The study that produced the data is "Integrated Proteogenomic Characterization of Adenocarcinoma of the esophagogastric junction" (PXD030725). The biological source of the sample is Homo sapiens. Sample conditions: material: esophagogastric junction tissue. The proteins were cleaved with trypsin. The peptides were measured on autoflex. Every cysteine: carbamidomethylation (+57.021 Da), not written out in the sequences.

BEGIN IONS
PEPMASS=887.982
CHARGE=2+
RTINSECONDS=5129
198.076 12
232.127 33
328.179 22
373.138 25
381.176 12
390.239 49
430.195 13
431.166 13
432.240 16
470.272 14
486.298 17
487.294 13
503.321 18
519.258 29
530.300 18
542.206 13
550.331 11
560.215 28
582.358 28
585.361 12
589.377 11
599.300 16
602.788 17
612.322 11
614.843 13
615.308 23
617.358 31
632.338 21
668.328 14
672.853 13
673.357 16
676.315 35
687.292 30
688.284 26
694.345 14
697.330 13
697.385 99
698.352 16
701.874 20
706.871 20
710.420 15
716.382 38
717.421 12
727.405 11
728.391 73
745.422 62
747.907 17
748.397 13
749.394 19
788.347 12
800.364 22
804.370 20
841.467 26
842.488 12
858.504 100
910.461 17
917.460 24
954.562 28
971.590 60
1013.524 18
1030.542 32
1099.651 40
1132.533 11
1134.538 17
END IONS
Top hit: IIYLNQLLQEDSLNV
P(correct): 99%
Competing matches: none
Measured neutral mass: 1773.949 Da | Peptide ends: one end was not made by the enzyme | Residues the ladder does not order: I1-Y3, E10-D11, S12-L13, N14-V15
Fragment annotation: y2 = 232.127, b3 = 390.239, DSLN internal = 430.195, y4 = 432.240, b4 = 503.321, YLNQ internal = 519.258, b5 = 617.358, y6 = 676.315, b6-H2O = 727.405, b6-NH3 = 728.391, b6 = 745.422, y7 = 804.370, b7-NH3 = 841.467, b7 = 858.504, y8 = 917.460, b8-NH3 = 954.562, b8 = 971.590, y9-NH3 = 1013.524, y9 = 1030.542, b9 = 1099.651